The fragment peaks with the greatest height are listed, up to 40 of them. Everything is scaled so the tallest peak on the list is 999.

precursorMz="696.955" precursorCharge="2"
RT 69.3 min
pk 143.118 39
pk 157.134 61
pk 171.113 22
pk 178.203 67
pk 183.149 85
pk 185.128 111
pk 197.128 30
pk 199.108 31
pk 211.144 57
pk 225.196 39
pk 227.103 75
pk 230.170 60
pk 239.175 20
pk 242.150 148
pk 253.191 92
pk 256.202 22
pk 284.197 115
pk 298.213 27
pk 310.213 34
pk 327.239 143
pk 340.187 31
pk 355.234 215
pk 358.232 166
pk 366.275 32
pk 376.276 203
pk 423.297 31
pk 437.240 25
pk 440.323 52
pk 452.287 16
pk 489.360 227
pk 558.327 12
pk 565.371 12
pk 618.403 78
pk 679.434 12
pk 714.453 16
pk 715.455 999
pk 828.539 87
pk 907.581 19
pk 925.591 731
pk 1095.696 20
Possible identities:
- IALGIPLPEIK(+229.16) [very high, 99%]
Protein: Carbamoyl-phosphate synthase [ammonia], mitochondrial (Cps1, Q8C196)
Taxon: Mus musculus
Residues the ladder does not order: I1-A2
Ions assigned: 376.276 y1+, 489.360 y2+, 618.403 y3+, 715.455 y4+, 828.539 y5+, 925.591 y6+, 1095.696 y8+, 185.128 b2+, 298.213 b3+, 355.234 b4+, 565.371 b6+, 907.581 y6-H2O+, 157.134 a2+, 327.239 a4+, 143.118 int LG-CO, 171.113 int LG, 183.149 int IP-CO, 199.108 int PE-CO, 211.144 int IP, 227.103 int PE, 242.150 int ALG, 284.197 int LGI, 340.187 int LPE, 437.240 int PLPE, 230.170 cleaved tag

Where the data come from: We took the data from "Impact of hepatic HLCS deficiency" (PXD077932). Sample species: Mus musculus. Study of how liver-specific loss of the biotin ligase Hlcs, which removes all biotin-dependent carboxylation, changes the liver proteome. Livers of 24 h fasted Hlcs floxed mice injected with eGFP (control) or iCre virus were pooled in one TMT 10-plex set and fractionated into 24 fractions. Proteolytic enzyme: trypsin. Instrument: Orbitrap Fusion Lumos (fragmentation by HCD).